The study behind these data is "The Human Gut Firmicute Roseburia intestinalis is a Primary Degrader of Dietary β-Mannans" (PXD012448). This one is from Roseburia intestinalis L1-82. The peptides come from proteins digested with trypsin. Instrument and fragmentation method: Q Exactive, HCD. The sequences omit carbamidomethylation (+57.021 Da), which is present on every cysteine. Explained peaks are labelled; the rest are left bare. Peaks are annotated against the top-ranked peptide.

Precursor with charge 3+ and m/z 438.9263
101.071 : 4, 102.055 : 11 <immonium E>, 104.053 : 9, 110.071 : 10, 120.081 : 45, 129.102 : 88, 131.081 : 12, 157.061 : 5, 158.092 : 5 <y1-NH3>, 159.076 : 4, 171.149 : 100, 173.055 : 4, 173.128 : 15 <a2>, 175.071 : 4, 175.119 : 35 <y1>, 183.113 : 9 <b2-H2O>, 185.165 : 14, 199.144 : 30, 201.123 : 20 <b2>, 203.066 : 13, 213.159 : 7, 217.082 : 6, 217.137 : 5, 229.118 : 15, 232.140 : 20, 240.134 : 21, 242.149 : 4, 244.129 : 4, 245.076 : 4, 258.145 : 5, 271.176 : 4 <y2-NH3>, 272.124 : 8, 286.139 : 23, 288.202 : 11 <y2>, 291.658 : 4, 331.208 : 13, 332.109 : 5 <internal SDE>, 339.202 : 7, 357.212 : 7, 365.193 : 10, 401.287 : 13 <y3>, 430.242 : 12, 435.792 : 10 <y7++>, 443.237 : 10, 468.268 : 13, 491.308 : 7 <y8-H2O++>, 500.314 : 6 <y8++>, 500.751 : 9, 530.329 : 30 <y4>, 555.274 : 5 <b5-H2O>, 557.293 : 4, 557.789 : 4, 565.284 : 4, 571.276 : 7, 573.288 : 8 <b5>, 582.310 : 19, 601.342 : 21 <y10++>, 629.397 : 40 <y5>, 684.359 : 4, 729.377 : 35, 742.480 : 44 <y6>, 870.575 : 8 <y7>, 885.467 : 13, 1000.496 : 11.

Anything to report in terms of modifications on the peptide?
None.

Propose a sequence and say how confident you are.
LSDEKLVEIIR
P(correct): 0.99
Probably co-isolated: VVLDGVFNHVGR, 3+, precursor 437.91. Ions: 199.144 (b2) | 232.140 (y2) | 331.208 (y3) | 468.268 (y4) | 582.310 (y5) | 729.377 (y6) | 885.467 (y8) | 1000.496 (y9)